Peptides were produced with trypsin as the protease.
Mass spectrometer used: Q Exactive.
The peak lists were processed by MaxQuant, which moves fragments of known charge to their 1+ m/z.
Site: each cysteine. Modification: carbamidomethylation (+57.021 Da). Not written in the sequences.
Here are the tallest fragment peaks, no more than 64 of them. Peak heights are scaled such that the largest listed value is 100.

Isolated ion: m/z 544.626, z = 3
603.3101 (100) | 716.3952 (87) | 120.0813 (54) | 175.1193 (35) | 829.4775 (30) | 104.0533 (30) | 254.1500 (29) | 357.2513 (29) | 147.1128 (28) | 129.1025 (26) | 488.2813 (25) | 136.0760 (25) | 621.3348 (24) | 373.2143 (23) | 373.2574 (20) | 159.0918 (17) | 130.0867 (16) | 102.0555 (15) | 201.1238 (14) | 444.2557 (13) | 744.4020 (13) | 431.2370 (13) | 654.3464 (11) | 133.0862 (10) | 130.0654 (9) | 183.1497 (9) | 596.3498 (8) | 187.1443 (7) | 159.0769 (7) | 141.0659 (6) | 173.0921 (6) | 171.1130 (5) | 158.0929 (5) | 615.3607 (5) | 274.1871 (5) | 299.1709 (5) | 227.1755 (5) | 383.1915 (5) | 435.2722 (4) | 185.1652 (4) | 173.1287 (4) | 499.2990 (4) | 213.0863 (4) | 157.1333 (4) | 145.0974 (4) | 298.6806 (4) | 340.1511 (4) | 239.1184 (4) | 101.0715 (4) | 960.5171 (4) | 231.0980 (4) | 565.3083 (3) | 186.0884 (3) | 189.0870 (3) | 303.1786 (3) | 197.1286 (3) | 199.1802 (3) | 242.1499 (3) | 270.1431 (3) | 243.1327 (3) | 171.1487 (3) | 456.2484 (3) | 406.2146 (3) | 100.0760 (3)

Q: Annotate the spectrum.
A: [(175.1193, "y1"), (274.1871, "y2"), (373.2574, "y3"), (488.2813, "y4"), (603.3101, "y5"), (716.3952, "y6"), (829.4775, "y7"), (960.5171, "y8"), (173.0921, "b2"), (158.0929, "y1-NH3"), (254.1500, "b3-H2O"), (654.3464, "b7-H2O"), (145.0974, "a2"), (141.0659, "internal-GT-H2O"), (159.0769, "internal-GT"), (171.1130, "internal-LG"), (173.1287, "internal-TV-CO"), (199.1802, "internal-LL-CO"), (201.1238, "internal-TV"), (213.0863, "internal-TE-H2O"), (227.1755, "internal-LL"), (231.0980, "internal-TE"), (102.0555, "imm. E"), (104.0533, "imm. M")]

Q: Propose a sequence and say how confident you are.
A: ATVLGTEMLLDDVVR
Reliability: 99%

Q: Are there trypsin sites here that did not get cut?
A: None were missed.

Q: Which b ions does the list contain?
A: b2.

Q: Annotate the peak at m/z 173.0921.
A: The m/z 173.0921 peak is b2, meaning the first 2 residues (AT), charge 1+.